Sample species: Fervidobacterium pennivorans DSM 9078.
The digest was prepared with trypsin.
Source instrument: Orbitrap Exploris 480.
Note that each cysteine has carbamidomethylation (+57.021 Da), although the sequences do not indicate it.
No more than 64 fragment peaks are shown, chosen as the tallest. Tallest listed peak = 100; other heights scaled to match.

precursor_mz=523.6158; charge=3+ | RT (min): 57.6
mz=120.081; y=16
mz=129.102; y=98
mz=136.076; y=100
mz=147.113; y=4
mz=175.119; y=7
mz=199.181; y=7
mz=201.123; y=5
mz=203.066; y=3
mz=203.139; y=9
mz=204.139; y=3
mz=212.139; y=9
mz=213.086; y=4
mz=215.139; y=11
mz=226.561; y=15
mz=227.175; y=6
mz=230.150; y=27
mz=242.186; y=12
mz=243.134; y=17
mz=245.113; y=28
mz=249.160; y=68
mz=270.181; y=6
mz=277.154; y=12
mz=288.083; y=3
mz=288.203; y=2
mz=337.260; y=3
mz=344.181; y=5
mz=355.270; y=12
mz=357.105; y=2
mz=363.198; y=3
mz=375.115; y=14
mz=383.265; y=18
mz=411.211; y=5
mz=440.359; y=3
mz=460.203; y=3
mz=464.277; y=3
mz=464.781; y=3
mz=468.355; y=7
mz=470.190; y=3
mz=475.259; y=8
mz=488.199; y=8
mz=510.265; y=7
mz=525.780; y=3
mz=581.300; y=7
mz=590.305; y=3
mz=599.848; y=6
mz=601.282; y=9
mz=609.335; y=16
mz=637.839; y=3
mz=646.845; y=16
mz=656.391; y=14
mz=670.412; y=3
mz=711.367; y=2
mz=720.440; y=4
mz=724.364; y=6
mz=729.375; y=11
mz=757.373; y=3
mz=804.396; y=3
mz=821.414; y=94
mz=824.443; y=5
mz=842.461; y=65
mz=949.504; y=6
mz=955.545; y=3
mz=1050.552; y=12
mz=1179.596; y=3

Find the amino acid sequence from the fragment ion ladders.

Precursor neutral mass is 1567.826 Da (m/z 523.6158, charge state 3+).

y ladder, starting at 19.018 for water plus a proton, read from the C-terminus:
y1 175.119: +156.101 = R
y3 363.198: +188.079 = tentatively G + M, or S + T, order unknown
y4 510.265: +147.067 = F
y5 609.335: +99.070 = V
y6 724.364: +115.029 = D
y7 821.414: +97.050 = P
y8 949.504: +128.090 = K
y9 1050.552: +101.048 = T
y10 1179.596: +129.044 = E
What is left from the last y ion to MH+: 389.24 = a gap that this step does not resolve

Result: {389.24}ETKPDVF{188.079}R, incomplete where a mass is shown.

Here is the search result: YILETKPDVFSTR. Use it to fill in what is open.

Gap 389.24 -> YIL (389.231)
Gap 188.079 -> ST (188.080)
Peptide mass: 1567.825 Da (calculated).

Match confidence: 0.99
Identified fragments: imm. F (120.081), imm. Y (136.076), y1 (175.119), internal IL-CO (199.181), internal TK-H2O (212.139), internal PD (213.086), internal LE-CO (215.139), internal IL (227.175), internal TK (230.150), internal LE (243.134), a2 (249.160), b2 (277.154), internal LET (344.181), y3 (363.198), y7(2+) (411.211), y8(2+) (475.259), y4 (510.265), y9(2+) (525.780), y10-H2O(2+) (581.300), y10(2+) (590.305), y5 (609.335), y11-H2O(2+) (637.839), y11(2+) (646.845), y6 (724.364), y7-NH3 (804.396), y7 (821.414), y8 (949.504), y9 (1050.552), y10 (1179.596)